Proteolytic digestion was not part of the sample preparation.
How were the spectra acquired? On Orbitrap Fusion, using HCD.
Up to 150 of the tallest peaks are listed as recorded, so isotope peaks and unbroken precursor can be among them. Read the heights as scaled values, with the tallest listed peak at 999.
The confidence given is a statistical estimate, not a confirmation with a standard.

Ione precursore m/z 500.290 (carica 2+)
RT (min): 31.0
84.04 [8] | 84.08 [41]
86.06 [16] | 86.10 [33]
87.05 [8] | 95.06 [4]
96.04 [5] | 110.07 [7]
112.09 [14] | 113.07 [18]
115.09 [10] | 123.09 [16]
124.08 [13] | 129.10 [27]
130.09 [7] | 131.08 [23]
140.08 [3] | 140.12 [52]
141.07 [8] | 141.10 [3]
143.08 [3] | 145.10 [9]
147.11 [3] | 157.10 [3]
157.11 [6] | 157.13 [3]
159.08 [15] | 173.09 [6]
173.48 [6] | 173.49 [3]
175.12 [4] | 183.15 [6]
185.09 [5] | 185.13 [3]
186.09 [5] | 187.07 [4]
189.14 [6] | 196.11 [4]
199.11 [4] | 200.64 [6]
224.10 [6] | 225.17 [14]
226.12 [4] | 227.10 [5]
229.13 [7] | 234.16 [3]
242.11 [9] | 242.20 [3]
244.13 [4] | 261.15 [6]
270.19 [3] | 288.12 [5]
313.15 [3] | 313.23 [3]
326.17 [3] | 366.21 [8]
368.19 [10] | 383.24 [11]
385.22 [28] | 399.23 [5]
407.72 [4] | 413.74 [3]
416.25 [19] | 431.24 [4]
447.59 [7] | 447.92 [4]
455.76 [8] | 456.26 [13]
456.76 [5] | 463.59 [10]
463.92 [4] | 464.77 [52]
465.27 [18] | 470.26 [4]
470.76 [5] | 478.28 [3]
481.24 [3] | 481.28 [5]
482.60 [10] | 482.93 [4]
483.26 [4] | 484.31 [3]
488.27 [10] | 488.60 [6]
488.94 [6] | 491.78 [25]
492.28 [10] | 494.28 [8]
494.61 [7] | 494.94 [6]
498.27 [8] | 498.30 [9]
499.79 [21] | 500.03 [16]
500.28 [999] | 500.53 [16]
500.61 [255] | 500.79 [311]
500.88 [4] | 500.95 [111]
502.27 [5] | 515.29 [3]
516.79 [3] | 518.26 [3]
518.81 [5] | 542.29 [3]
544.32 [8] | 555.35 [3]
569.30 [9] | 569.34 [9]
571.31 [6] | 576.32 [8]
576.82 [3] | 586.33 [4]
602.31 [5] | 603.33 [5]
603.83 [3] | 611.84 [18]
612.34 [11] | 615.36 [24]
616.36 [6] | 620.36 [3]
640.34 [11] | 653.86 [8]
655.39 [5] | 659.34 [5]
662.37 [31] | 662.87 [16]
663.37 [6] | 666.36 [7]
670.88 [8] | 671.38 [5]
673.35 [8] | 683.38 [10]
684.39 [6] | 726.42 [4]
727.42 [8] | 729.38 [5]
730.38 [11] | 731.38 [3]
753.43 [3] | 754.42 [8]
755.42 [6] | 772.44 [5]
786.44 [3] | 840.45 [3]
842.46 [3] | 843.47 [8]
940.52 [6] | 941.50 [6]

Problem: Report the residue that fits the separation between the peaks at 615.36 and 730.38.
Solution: They sit 115.02 apart, and that matches aspartate (D) (residue mass 115.03).

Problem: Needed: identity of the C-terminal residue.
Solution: A (alanine).

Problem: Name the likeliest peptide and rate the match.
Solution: RIDIANARA
Certainty: high, 99%

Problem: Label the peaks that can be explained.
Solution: 86.10 Imm-L/I | 87.05 Imm-N | 112.09 Imm-R-NH3 | 229.13 y2-NH3 | 242.20 a2 | 270.19 b2 | 368.19 b3-NH3 | 385.22 b3 | 431.24 y4 | 455.76 b8++ | 481.28 b4-NH3 | 491.78 prec-NH3++ | 492.28 prec-NH3++ isotope | 498.30 b4 | 500.28 prec++ | 500.79 prec++ isotope | 502.27 y5 | 569.34 b5 | 615.36 y6 | 616.36 y6 isotope | 655.39 a6 | 666.36 b6-NH3 | 683.38 b6 | 684.39 b6 isotope | 726.42 a7 | 730.38 y7 | 731.38 y7 isotope | 754.42 b7 | 755.42 b7 isotope | 843.47 y8

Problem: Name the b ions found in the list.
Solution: b2, b3, b4, b5, b6, b7 and b8.

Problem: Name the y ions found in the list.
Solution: y4, y5, y6, y7 and y8.